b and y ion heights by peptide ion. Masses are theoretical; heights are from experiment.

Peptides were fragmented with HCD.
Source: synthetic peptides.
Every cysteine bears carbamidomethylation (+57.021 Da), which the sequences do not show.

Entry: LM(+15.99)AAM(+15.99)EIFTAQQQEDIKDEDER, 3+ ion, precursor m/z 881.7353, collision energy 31
175.12[100] <y1>;
261.13[89] <b2>;
304.16[99] <y2>;
332.16[37] <b3>;
396.18[27] <y6++>;
403.20[13] <b4>;
419.19[12] <y3>;
548.23[31] <y4>;
550.24[6] <b5>;
574.76[6] <y9++>;
638.79[4] <y10++>;
663.26[25] <y5>;
679.28[26] <b6>;
766.84[19] <y12++>;
791.35[26] <y6>;
792.36[18] <b7>;
802.36[15] <y13++>;
852.89[4] <y14++>;
904.44[22] <y7>;
926.42[52] <y15++>;
939.43[3] <b8>;
982.96[46] <y16++>;
1019.46[18] <y8>;
1040.48[5] <b9>;
1121.00[26] <y18++>;
1148.51[14] <y9>;
1156.52[19] <y19++>;
1192.04[8] <y20++>;
1276.57[2] <y10>;
1404.62[1] <y11>;
1495.69[3] <b13>;
1532.68[5] <y12>;
1603.72[11] <y13>;
1704.77[12] <y14>

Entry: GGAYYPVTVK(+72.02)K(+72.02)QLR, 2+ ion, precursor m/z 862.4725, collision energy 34
175.12[9] <y1>;
186.09[9] <b3>;
288.20[2] <y2>;
349.15[14] <b4>;
416.26[3] <y3>;
512.21[2] <b5>;
606.87[4] <y9++>;
616.38[7] <y4>;
688.40[2] <y10++>;
816.49[14] <y5>;
915.56[8] <y6>;
1016.61[24] <y7>;
1115.68[10] <y8>;
1212.73[100] <y9>;
1375.79[11] <y10>

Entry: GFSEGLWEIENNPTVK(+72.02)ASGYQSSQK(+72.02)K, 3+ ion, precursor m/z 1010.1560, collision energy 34
147.11[18] <y1>;
205.10[12] <b2>;
292.13[18] <b3>;
347.23[40] <y2>;
475.29[11] <y3>;
562.32[25] <y4>;
591.28[7] <b6>;
649.35[45] <y5>;
777.36[8] <b7>;
777.41[19] <y6>;
826.93[5] <y14++>;
906.40[10] <b8>;
940.47[21] <y7>;
997.49[44] <y8>;
1019.48[8] <b9>;
1084.53[100] <y9>;
1155.56[79] <y10>;
1355.68[63] <y11>;
1376.61[7] <b12>;
1454.75[12] <y12>;
1652.85[10] <y14>

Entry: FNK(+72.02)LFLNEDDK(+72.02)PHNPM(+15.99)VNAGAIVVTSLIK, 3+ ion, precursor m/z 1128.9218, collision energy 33
147.11[8] <y1>;
260.20[9] <y2>;
262.12[12] <b2>;
373.28[7] <y3>;
460.31[8] <y4>;
462.23[100] <b3>;
561.36[15] <y5>;
575.32[16] <b4>;
660.43[11] <y6>;
722.39[6] <b5>;
759.50[8] <y7>;
764.94[3] <y15++>;
835.47[2] <b6>;
872.58[4] <y8>;
939.02[12] <y18++>;
1000.64[8] <y10>;
1039.08[3] <y19++>;
1071.68[6] <y11>;
1154.10[3] <y21++>;
1185.72[8] <y12>;
1218.63[4] <y22++>;
1275.65[7] <y23++>;
1284.79[5] <y13>;
1332.19[8] <y24++>;
1405.72[6] <y25++>;
1528.88[18] <y15>;
1642.92[5] <y16>;
1877.03[5] <y18>

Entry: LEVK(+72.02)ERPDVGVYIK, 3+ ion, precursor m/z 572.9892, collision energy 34
147.11[70] <y1>;
243.13[91] <b2>;
260.20[46] <y2>;
342.20[3] <b3>;
423.26[30] <y3>;
445.75[3] <y8++>;
522.33[4] <y4>;
523.80[9] <y9++>;
579.35[6] <y5>;
588.32[27] <y10++>;
678.42[18] <y6>;
688.38[52] <y11++>;
737.92[100] <y12++>;
793.45[17] <y7>;
802.44[63] <y13++>;
890.50[12] <y8>;
1046.60[3] <y9>;
1175.64[3] <y10>;
1195.63[6] <b10>;
1294.70[5] <b11>;
1457.76[12] <b12>

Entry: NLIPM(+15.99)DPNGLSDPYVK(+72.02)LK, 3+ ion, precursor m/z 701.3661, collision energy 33
147.11[100] <y1>;
228.13[37] <b2>;
260.20[7] <y2>;
341.22[24] <b3>;
410.25[8] <y6++>;
460.31[64] <y3>;
559.38[9] <y4>;
722.44[10] <y5>;
819.50[31] <y6>;
994.52[17] <y17++>

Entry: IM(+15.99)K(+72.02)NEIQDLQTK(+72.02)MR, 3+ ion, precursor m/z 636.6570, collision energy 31
175.12[42] <y1>;
261.13[7] <b2>;
288.15[13] <b4++>;
304.17[3] <y4++>;
306.16[22] <y2>;
352.67[26] <b5++>;
409.21[23] <b6++>;
424.74[4] <y6++>;
461.24[24] <b3>;
473.24[7] <b7++>;
506.28[24] <y3>;
530.75[9] <b8++>;
546.28[4] <y8++>;
575.29[24] <b4>;
602.82[2] <y9++>;
607.32[70] <y4>;
667.34[3] <y10++>;
701.85[1] <b11++>;
704.33[100] <b5>;
735.38[97] <y5>;
817.41[27] <b6>;
848.47[34] <y6>;
945.47[10] <b7>;
963.49[51] <y7>;
1060.50[18] <b8>;
1091.55[42] <y8>;
1402.69[1] <b11>

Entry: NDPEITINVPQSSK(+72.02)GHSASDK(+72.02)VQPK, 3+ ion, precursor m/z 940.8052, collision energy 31
147.11[20] <y1>;
230.08[9] <b2>;
244.17[59] <y2>;
327.13[13] <b3>;
372.22[13] <y3>;
456.17[22] <b4>;
471.29[5] <y4>;
516.27[54] <y9++>;
569.26[22] <b5>;
584.80[4] <y10++>;
613.31[19] <y11++>;
670.30[8] <b6>;
671.41[9] <y5>;
756.89[1] <y13++>;
783.39[3] <b7>;
786.44[1] <y6>;
800.40[4] <y14++>;
864.43[9] <y15++>;
873.47[6] <y7>;
895.44[9] <b16++>;
897.43[32] <b8>;
912.96[100] <y16++>;
944.50[5] <y8>;
996.50[3] <b9>;
1019.51[23] <y18++>;
1031.54[3] <y9>;
1076.06[25] <y19++>;
1126.58[37] <y20++>;
1168.60[4] <y10>;
1225.62[12] <y11>;
1247.64[1] <y22++>;
1425.73[1] <y12>

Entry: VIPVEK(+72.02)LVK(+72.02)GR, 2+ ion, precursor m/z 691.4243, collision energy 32
175.12[100] <y1>;
213.16[39] <b2>;
232.14[70] <y2>;
310.21[9] <b3>;
432.26[88] <y3>;
487.29[3] <y7++>;
531.32[53] <y4>;
538.32[2] <b5>;
585.35[72] <y9++>;
644.41[76] <y5>;
738.44[14] <b6>;
844.53[20] <y6>;
851.52[17] <b7>;
973.57[65] <y7>;
1072.64[26] <y8>;
1169.69[35] <y9>

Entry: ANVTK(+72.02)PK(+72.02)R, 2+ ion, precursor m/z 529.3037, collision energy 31
175.12[25] <y1>;
186.09[100] <b2>;
285.16[11] <b3>;
336.71[8] <y4++>;
375.24[4] <y2>;
386.20[8] <b4>;
387.23[11] <y5++>;
436.76[3] <y6++>;
472.29[83] <y3>;
493.79[1] <y7++>;
586.32[2] <b5>;
672.40[47] <y4>;
683.37[1] <b6>;
773.45[80] <y5>;
872.52[22] <y6>;
986.56[1] <y7>

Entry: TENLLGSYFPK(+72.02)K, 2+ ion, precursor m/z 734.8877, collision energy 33
147.11[14] <y1>;
231.10[30] <b2>;
345.14[40] <b3>;
347.23[10] <y2>;
444.28[100] <y3>;
458.22[13] <b4>;
571.31[3] <b5>;
591.35[17] <y4>;
754.41[4] <y5>;
841.45[7] <y6>;
898.47[47] <y7>;
1011.55[30] <y8>;
1124.64[5] <y9>;
1238.68[9] <y10>

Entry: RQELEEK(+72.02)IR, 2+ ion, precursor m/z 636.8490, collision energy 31
175.12[100] <y1>;
285.17[14] <b2>;
288.20[10] <y2>;
414.21[21] <b3>;
488.32[19] <y3>;
493.25[2] <b7++>;
617.36[7] <y4>;
656.34[8] <b5>;
746.40[6] <y5>;
785.38[12] <b6>;
859.49[18] <y6>;
985.49[11] <b7>;
988.53[8] <y7>;
1098.58[6] <b8>;
1116.59[7] <y8>

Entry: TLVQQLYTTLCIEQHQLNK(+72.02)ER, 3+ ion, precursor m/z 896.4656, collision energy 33
175.12[41] <y1>;
215.14[100] <b2>;
304.16[18] <y2>;
314.21[25] <b3>;
442.27[8] <b4>;
504.28[8] <y3>;
618.32[12] <y4>;
859.46[15] <y6>;
996.52[35] <y7>;
1124.58[16] <y8>;
1253.62[28] <y9>;
1321.68[9] <b11>;
1366.71[14] <y10>